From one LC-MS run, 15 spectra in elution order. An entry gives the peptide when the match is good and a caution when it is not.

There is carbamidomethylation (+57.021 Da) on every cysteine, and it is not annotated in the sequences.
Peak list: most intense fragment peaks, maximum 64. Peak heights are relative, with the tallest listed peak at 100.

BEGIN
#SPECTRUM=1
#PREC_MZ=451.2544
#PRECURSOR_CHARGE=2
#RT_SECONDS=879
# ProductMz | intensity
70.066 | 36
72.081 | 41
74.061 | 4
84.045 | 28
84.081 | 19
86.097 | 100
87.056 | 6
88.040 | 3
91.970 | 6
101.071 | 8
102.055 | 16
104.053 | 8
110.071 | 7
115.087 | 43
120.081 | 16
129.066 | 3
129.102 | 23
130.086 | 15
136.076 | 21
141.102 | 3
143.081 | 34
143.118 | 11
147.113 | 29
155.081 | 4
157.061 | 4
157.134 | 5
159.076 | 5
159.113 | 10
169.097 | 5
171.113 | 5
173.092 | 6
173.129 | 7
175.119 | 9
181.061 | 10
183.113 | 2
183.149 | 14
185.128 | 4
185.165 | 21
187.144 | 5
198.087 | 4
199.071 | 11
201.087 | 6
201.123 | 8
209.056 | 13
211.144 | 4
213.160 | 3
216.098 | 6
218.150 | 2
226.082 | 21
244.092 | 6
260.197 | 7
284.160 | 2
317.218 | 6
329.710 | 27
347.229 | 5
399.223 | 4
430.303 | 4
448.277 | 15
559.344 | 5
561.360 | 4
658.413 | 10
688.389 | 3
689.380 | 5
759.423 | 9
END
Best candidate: AAAEELGLK
Match confidence: secure, 98%
Chemical formula: C39H68N10O14
Bond coverage: 7 of 8
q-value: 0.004
Residues the ladder does not order: none
Interpreted peaks:
84.045 immonium E-18
84.081 immonium K-17
86.097 immonium L/I
102.055 immonium E
115.087 a2
129.102 y1-18
130.086 y1-17
143.081 b2
147.113 y1
260.197 y2
317.218 y3
430.303 y4
559.344 y5
688.389 y6
759.423 y7
Likely also present: ENPITSIK, charge 2, m/z 451.25; its peaks: b2 244.092, y3 347.229, y4 448.277, y5 561.360, y6 658.413

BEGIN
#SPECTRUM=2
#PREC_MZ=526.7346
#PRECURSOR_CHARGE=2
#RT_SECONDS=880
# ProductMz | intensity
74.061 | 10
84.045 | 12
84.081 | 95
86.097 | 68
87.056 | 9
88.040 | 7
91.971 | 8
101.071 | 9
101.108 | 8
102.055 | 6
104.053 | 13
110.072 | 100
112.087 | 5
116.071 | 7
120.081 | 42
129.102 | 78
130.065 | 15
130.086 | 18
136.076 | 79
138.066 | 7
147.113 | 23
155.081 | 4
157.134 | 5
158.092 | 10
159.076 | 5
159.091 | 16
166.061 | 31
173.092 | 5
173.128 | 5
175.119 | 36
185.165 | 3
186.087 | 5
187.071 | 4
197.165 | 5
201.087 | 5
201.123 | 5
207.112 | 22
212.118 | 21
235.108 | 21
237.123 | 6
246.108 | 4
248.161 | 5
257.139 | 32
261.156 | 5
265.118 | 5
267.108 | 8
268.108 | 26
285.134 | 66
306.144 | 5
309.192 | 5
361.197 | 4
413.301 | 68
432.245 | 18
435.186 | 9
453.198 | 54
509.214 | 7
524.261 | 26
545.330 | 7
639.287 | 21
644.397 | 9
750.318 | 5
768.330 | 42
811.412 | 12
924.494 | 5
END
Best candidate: FHEDYWR
Match confidence: probable, 95%
Chemical formula: C50H61N13O13
Bond coverage: 6 of 6
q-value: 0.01
Residues the ladder does not order: none
Interpreted peaks:
84.045 immonium E-18
88.040 immonium D
102.055 immonium E
110.072 immonium H
112.087 immonium R-17
120.081 immonium F
136.076 immonium Y
158.092 y1-17
159.091 immonium W
175.119 y1
257.139 a2
267.108 int. HE
285.134 b2
361.197 y2
453.198 y6(2+)
524.261 y3
639.287 y4
750.318 y5-18
768.330 y5

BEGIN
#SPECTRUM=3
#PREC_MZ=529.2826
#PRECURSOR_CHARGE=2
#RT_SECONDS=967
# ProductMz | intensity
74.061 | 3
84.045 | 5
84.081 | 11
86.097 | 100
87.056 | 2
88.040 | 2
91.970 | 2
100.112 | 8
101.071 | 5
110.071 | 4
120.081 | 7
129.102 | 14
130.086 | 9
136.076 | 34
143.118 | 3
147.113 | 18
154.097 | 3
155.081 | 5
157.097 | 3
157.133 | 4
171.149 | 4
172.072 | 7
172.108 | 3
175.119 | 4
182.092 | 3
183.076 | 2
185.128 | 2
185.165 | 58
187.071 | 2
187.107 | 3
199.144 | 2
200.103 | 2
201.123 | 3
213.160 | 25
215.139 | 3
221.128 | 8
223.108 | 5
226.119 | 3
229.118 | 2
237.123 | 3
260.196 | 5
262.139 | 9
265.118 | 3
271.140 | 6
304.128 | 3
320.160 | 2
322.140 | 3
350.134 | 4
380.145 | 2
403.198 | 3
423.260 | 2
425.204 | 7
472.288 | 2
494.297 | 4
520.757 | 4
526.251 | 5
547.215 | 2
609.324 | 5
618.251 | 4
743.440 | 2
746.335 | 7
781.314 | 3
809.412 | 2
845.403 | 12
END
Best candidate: IVVGYTYDK
Match confidence: probable, 95%
Chemical formula: C50H76N10O15
Bond coverage: 6 of 8
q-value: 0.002
Residues the ladder does not order: I1-V2, G4-Y5
Interpreted peaks:
74.061 immonium T
84.081 immonium K-17
86.097 immonium L/I
88.040 immonium D
129.102 y1-18
130.086 y1-17
136.076 immonium Y
147.113 y1
157.097 int. VG
171.149 int. VV-28
185.165 a2
199.144 int. VV
213.160 b2
237.123 int. YT-28
262.139 y2
265.118 int. YT
304.128 int. GYT-18
320.160 int. VGY
322.140 int. GYT
380.145 int. TYD
425.204 y3
526.251 y4
746.335 y6
845.403 y7

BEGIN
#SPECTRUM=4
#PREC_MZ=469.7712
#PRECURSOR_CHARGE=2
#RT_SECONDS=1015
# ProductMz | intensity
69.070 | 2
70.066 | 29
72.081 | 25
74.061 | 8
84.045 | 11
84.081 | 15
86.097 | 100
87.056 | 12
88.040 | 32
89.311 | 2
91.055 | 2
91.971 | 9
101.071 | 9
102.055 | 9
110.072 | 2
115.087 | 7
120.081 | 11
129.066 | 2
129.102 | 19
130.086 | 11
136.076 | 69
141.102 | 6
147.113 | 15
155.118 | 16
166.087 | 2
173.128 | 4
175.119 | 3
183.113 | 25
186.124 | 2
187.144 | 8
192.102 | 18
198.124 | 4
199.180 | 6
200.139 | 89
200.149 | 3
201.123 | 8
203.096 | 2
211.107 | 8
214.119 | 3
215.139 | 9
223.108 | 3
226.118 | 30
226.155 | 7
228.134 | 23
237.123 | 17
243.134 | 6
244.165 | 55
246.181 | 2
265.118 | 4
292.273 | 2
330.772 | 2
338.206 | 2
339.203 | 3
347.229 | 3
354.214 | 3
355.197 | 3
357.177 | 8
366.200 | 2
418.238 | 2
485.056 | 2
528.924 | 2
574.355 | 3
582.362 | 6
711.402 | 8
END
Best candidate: NLELPQPK
Match confidence: uncertain, 50%
Close rivals: anything else - uncertain, 50%
Interpreted peaks:
70.066 immonium P
84.045 immonium E-18
84.081 immonium K-17
86.097 immonium L/I
87.056 a1
101.071 immonium Q
102.055 immonium E
129.102 y1-18
130.086 y1-17
147.113 y1
198.124 int. PQ-28
200.139 a2
211.107 b2-17
215.139 int. LE-28
226.118 int. PQ
226.155 y2-18
228.134 b2
243.134 int. LE
244.165 y2
339.203 int. LPQ
354.214 y3-18
355.197 y3-17
357.177 b3
582.362 y5
711.402 y6

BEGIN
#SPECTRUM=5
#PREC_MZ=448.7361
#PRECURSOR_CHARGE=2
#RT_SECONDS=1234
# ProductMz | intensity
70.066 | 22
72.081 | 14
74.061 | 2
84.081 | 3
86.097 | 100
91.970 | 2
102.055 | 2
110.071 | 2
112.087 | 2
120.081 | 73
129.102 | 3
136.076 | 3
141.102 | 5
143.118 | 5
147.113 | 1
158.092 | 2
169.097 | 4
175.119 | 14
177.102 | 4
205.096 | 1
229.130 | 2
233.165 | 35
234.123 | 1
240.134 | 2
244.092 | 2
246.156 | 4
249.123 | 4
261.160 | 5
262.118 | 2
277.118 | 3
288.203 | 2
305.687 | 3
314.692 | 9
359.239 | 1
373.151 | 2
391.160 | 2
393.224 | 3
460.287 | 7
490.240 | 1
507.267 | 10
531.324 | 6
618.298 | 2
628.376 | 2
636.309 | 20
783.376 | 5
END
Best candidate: LFENFAR
Match confidence: probable, 95%
Chemical formula: C42H61N11O11
Bond coverage: 6 of 6
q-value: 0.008
Residues the ladder does not order: none
Interpreted peaks:
86.097 immonium L/I
102.055 immonium E
112.087 immonium R-17
120.081 immonium F
158.092 y1-17
175.119 y1
229.130 y2-17
233.165 a2
234.123 int. NF-28
244.092 int. EN
246.156 y2
249.123 int. FE-28
261.160 b2
262.118 int. NF
277.118 int. FE
373.151 int. FEN-18
391.160 int. FEN
393.224 y3
490.240 y4-17
507.267 y4
618.298 y5-18
636.309 y5
783.376 y6

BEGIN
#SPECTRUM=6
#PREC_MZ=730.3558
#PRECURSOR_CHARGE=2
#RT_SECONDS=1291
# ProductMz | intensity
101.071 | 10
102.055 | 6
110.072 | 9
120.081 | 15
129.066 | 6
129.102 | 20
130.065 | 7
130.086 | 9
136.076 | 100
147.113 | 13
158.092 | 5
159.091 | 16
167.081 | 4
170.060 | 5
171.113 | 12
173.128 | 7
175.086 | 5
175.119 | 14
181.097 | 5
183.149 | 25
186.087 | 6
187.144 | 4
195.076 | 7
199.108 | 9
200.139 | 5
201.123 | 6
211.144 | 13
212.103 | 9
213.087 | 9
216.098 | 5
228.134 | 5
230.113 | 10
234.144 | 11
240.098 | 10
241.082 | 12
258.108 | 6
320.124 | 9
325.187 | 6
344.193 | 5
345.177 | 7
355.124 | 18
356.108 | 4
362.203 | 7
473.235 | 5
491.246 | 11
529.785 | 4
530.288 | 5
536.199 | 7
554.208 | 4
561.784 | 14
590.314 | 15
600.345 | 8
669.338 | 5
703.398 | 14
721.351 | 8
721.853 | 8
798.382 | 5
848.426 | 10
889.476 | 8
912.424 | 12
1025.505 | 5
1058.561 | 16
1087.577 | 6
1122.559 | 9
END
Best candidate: SSYPLNEYM(+15.99)LAR
Match confidence: probable, 85%
Close rivals: anything else - outside chance, 15%
Chemical formula: C64H98N16O21S
Bond coverage: 6 of 11
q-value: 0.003
Residues the ladder does not order: S1-Y3, Y8-A11
Interpreted peaks:
102.055 immonium E
136.076 immonium Y
158.092 y1-17
175.119 y1
320.124 b3-18
325.187 int. PLN
529.785 y9-64(2+)
530.288 y9-64(2+) isotope
561.784 y9(2+)
669.338 y5
798.382 y6
848.426 y7-64
912.424 y7
1025.505 y8
1058.561 y9-64
1122.559 y9

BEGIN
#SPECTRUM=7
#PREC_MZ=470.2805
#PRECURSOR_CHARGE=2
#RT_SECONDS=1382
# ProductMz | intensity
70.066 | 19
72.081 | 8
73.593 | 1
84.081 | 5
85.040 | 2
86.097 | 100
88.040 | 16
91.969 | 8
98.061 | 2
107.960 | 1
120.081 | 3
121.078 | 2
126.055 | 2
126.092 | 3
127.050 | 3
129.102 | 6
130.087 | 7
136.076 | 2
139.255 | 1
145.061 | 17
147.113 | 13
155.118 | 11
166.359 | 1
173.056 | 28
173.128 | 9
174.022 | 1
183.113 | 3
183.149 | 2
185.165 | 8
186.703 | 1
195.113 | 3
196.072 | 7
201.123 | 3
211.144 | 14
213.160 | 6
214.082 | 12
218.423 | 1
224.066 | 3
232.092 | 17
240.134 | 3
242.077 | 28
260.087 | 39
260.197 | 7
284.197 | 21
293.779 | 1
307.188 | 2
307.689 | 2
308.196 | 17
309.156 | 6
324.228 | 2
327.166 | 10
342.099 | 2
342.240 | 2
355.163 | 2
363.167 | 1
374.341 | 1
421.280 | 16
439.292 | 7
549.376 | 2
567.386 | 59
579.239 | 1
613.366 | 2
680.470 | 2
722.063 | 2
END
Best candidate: DGSLPPIIK
Match confidence: favoured, 70%
Close rivals: anything else - outside chance, 30%
Interpreted peaks:
70.066 immonium P
84.081 immonium K-17
86.097 immonium L/I
88.040 a1
129.102 y1-18
130.087 y1-17
145.061 a2
147.113 y1
173.056 b2
173.128 int. SL-28
183.113 int. SL-18
183.149 int. LP-28
195.113 int. PP
201.123 int. SL
211.144 int. LP
232.092 a3
242.077 b3-18
260.087 b3
260.197 y2
284.197 y5(2+)
308.196 int. LPP
324.228 int. PII
355.163 b4-18
421.280 int. LPPI
567.386 y5
680.470 y6

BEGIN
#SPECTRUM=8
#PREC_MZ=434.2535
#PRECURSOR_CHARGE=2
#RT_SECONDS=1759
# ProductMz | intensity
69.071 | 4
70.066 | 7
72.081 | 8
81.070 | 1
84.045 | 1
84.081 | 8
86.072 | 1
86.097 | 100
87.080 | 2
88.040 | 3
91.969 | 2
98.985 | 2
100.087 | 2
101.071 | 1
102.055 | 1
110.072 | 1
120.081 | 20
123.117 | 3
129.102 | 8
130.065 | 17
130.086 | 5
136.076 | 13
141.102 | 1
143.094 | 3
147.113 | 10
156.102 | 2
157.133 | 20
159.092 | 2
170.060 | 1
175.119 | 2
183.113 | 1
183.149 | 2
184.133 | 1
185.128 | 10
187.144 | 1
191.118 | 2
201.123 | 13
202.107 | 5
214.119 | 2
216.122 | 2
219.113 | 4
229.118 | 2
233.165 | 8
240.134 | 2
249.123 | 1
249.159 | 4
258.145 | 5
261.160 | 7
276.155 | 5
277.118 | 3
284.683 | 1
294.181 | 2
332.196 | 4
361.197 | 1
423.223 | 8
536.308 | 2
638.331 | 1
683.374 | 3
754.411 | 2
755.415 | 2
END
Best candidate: IAFFLEK
Match confidence: outside chance, 30%
Close rivals: LAFFIEK - outside chance, 30%; anything else - uncertain, 40%
I/L variants: identical fragment masses.
Interpreted peaks (top candidate):
84.045 immonium E-18
84.081 immonium K-17
86.097 immonium L/I
102.055 immonium E
120.081 immonium F
129.102 y1-18
130.086 y1-17
147.113 y1
157.133 a2
185.128 b2
191.118 int. AF-28
219.113 int. AF
233.165 int. FL-28
258.145 y2-18
261.160 int. FL
276.155 y2
332.196 b3
536.308 y4
683.374 y5
754.411 y6

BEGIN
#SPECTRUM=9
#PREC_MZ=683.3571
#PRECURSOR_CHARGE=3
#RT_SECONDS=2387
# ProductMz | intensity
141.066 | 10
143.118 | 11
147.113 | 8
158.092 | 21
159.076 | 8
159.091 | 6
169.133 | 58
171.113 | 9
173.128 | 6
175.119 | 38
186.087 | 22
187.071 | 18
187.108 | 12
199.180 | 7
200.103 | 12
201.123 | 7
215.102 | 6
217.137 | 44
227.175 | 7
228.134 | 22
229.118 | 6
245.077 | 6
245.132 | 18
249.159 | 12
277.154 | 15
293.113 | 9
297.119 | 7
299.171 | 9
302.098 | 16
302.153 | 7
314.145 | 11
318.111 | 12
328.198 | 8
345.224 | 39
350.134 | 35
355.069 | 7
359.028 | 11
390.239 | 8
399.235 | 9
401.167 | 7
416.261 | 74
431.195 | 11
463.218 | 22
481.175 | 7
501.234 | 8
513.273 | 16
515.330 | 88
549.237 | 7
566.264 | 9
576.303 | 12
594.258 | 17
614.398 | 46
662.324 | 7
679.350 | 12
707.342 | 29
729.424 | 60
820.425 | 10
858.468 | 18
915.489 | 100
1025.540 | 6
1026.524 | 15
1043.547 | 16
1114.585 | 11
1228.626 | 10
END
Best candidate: none found

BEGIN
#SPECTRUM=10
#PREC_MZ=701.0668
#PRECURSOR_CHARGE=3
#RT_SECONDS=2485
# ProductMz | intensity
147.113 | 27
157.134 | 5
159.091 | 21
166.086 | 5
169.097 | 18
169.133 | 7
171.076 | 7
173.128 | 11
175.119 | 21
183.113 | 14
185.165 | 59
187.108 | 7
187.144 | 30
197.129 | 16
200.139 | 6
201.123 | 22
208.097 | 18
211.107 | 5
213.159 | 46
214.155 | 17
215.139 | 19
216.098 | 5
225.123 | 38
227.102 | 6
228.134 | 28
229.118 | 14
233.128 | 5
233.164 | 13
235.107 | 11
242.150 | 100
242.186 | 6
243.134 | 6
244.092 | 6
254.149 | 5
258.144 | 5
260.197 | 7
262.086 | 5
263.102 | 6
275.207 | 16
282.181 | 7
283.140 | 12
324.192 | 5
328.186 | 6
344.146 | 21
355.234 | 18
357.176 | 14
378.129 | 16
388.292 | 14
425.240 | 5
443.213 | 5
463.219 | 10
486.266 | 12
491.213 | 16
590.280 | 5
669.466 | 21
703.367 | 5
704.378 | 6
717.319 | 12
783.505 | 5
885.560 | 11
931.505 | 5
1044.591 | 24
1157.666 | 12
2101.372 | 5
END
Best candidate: IQIVLDDFICTNPALLKK
Match confidence: secure, 98%
Chemical formula: C96H161N23O27S
Bond coverage: 9 of 17
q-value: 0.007
Residues the ladder does not order: I1-Q2, V4-F8, C10-T11, P13-L15
Interpreted peaks:
147.113 y1
214.155 a2
225.123 b2-17
242.150 b2
275.207 y2
282.181 int. PAL
283.140 int. NPA
328.186 int. VLD
344.146 int. LDD
355.234 b3
378.129 int. DDF
388.292 y3
443.213 int. VLDD
491.213 int. LDDF
669.466 y6
783.505 y7
1044.591 y9
1157.666 y10

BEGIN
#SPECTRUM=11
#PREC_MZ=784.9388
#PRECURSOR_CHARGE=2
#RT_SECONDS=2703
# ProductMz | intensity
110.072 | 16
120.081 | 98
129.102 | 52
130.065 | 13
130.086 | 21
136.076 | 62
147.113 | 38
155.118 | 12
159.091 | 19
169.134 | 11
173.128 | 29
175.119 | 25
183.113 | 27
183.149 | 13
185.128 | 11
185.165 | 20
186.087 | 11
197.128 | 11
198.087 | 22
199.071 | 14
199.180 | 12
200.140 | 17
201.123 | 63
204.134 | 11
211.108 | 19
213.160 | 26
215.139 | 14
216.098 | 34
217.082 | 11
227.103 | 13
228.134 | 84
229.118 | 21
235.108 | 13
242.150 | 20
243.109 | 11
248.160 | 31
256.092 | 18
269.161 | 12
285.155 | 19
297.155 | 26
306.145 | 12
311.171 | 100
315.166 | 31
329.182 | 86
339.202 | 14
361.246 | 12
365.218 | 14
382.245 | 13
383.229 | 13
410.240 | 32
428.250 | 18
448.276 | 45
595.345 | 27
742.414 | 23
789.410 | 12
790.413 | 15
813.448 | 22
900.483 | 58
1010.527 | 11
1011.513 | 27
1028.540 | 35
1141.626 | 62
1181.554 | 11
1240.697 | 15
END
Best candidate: no reliable match

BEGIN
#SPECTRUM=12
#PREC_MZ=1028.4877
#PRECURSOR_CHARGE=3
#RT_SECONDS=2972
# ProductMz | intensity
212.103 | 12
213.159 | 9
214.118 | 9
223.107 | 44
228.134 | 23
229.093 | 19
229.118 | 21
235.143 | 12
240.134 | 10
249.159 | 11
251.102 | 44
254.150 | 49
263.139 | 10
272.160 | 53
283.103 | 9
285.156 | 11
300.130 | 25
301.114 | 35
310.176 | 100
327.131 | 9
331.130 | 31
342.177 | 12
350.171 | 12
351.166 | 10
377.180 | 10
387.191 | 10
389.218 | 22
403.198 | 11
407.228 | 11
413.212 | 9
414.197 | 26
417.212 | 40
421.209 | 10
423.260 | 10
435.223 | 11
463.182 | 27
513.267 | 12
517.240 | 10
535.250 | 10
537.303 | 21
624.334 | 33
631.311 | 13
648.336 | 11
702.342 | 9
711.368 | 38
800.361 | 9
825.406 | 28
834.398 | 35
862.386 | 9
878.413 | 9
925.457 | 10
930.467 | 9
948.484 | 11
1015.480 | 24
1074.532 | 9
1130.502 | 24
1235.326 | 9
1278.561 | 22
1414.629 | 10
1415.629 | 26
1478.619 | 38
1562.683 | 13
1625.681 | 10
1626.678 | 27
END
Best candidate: no peptide assigned

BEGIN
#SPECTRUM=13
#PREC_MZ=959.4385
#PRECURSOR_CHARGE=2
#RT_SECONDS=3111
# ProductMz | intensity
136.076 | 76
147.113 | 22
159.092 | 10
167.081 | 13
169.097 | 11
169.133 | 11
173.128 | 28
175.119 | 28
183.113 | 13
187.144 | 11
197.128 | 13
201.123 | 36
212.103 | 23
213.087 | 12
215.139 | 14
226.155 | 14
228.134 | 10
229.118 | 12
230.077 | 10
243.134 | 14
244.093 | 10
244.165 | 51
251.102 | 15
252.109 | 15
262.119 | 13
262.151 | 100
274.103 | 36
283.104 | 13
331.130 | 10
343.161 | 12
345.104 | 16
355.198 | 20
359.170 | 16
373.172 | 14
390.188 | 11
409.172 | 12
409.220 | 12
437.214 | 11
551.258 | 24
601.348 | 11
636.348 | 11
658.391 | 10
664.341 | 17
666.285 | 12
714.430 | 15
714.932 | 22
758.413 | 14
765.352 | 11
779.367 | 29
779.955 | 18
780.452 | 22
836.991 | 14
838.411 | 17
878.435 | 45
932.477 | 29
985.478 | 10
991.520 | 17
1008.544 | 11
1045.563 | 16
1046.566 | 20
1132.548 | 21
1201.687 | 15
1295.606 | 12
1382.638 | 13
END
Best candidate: none found

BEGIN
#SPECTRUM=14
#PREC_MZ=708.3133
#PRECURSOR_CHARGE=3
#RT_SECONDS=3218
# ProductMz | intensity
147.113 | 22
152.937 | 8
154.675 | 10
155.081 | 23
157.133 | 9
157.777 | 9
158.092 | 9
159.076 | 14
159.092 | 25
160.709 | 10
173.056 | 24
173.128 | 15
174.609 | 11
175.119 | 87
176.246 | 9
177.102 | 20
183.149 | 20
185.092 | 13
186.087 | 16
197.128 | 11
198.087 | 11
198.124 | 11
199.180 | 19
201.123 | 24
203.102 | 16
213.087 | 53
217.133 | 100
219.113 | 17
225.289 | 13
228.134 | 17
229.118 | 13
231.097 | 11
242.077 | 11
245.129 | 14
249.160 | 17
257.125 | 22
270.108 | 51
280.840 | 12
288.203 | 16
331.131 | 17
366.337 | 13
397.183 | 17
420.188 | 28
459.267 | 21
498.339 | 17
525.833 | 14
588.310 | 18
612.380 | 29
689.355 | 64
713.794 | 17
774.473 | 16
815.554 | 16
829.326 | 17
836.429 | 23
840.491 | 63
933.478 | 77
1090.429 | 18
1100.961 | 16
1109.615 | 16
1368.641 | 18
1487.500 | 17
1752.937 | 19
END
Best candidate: DGAYYM(+15.99)GFGPDPFTEGNLR
Match confidence: probable, 90%
Chemical formula: C95H131N23O31S
Bond coverage: 8 of 18
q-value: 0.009
Residues the ladder does not order: D1-G2, A3-D11, G16-N17
Interpreted peaks:
158.092 y1-17
173.056 b2
175.119 y1
270.108 int. GPD
288.203 y2
459.267 y4
588.310 y5
689.355 y6
836.429 y7
933.478 y8

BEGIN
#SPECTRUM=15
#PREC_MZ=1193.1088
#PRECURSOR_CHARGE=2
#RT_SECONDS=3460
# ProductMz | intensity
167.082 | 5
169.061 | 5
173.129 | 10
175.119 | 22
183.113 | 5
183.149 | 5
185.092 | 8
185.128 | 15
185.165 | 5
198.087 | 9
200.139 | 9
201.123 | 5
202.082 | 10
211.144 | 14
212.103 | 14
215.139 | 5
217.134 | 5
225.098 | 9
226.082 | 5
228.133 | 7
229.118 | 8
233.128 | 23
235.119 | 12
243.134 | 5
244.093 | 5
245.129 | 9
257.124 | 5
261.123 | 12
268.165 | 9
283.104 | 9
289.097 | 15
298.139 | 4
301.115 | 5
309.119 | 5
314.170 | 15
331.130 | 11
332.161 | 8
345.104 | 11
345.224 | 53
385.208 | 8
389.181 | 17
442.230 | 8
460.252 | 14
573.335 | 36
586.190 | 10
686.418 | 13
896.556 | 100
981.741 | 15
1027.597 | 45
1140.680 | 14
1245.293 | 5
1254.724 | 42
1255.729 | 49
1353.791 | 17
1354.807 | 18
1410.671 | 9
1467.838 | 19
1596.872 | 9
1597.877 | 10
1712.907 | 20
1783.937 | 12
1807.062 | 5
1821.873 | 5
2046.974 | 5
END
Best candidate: none found

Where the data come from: Digested with trypsin. Instrument = Q Exactive; fragmentation = HCD.